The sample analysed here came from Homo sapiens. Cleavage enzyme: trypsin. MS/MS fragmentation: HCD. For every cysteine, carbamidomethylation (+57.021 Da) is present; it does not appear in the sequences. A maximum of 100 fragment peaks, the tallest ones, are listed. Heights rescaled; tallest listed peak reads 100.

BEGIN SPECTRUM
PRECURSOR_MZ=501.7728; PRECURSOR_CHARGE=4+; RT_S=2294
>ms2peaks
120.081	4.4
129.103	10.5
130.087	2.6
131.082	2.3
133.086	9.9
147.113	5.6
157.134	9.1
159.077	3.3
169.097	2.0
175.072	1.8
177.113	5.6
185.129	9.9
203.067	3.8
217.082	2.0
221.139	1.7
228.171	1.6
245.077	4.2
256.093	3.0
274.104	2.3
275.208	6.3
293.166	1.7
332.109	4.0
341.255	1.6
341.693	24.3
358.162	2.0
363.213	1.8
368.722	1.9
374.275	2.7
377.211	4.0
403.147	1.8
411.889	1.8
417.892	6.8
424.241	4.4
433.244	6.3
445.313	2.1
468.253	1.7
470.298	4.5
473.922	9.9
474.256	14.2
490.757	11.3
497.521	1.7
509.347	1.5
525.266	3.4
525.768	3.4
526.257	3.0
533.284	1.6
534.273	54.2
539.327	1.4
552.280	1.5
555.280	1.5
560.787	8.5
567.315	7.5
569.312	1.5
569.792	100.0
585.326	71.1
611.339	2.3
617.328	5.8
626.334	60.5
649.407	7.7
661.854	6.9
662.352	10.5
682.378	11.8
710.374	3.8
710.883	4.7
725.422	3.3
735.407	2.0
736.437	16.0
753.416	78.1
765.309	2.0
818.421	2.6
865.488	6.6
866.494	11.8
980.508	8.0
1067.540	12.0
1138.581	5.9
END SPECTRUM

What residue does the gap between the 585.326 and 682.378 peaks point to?
Between the peaks lies a gap of 97.052, matching proline (P), for which the residue mass is 97.053.

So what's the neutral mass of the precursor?
Evaluating 4 × (m/z − 1.00728) gives 2003.062 Da.

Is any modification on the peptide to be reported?
Nope.

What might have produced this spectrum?
  KVLEDPAIASDESFGAVKK, probability 0.99

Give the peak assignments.
147.113 → y1
275.208 → y2
374.275 → y3
445.313 → y4
649.407 → y6
736.437 → y7
368.722 → y7(2+)
433.244 → y8(2+)
980.508 → y9
490.757 → y9(2+)
1067.540 → y10
534.273 → y10(2+)
1138.581 → y11
569.792 → y11(2+)
626.334 → y12(2+)
417.892 → y12(3+)
661.854 → y13(2+)
710.374 → y14(2+)
473.922 → y14(3+)
555.280 → y16(3+)
228.171 → b2
341.255 → b3
470.298 → b4
585.326 → b5
293.166 → b5(2+)
682.378 → b6
341.693 → b6(2+)
753.416 → b7
377.211 → b7(2+)
866.494 → b8
129.103 → y1-H2O
130.087 → y1-NH3
424.241 → y8-H2O(2+)
525.266 → y10-H2O(2+)
560.787 → y11-H2O(2+)
617.328 → y12-H2O(2+)
567.315 → b5-H2O
735.407 → b7-H2O
725.422 → a7
497.521 → p-NH3(4+)
131.082 → int AS-CO
157.134 → int AI-CO
159.077 → int AS
169.097 → int PA
175.072 → int SD-CO
185.129 → int AI
203.067 → int SD
217.082 → int ES
245.077 → int ED
256.093 → int ASD-H2O
274.104 → int ASD
332.109 → int SDE
358.162 → int LED
403.147 → int ASDE
120.081 → Imm-F
474.256 → y14(3+) M+1
525.768 → y10-H2O(2+) M+1
662.352 → y13(2+) M+1

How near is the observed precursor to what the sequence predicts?
Calculation gives m/z 501.7717, hence an error of +2.3 ppm.